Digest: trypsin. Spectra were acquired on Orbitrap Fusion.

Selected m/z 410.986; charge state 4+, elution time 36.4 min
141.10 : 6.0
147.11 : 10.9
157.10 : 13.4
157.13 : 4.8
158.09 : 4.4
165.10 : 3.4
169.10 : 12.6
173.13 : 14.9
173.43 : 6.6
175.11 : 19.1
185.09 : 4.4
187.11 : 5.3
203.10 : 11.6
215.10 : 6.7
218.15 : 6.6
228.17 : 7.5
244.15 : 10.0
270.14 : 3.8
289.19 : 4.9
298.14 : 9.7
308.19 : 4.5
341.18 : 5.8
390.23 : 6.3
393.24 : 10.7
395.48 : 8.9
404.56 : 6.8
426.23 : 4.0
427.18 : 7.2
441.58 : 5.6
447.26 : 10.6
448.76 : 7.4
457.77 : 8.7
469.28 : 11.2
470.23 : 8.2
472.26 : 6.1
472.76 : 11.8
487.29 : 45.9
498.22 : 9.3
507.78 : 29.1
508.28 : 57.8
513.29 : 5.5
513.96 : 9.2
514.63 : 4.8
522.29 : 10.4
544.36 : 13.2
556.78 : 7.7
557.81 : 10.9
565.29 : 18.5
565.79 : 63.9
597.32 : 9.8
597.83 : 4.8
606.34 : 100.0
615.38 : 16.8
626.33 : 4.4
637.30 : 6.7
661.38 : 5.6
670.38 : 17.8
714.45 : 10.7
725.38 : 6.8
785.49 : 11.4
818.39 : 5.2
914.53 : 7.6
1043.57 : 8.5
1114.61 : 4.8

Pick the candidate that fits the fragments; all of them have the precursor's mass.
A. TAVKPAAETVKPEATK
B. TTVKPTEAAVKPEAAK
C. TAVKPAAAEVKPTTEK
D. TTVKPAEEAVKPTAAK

Candidate D. Series b and y, matched ions: 3 for A, 11 for B, 2 for C and 22 for D.

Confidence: 0.99
Matched peaks: 606.34 y12++, 487.29 y5+, 175.11 a2+, 670.38 y13++, 615.38 y6+, 169.10 internal-PA, 203.10 b2+, 785.49 y8+, 469.28 y5-H2O+, 147.11 y1+, 557.81 y11++, 714.45 y7+, 447.26 y13+++, 522.29 y10++, 244.15 y5++, 298.14 internal-PAE, 498.22 internal-PAEEA, 513.96 y15+++, 457.77 y9++, 1043.57 y10+, 914.53 y9+, 228.17 internal-VK, 448.76 y9-H2O++, 427.18 internal-PAEE, 404.56 y12+++, 218.15 y2+, 390.23 y4+, 141.10 internal-PA-CO, 341.18 internal-PTAA, 661.38 y13-H2O++, 187.11 y4-NH3++, 289.19 y3+, 1114.61 y11+, 308.19 y6++, 185.09 b2-H2O+, 426.23 internal-KPAE, 270.14 internal-PTA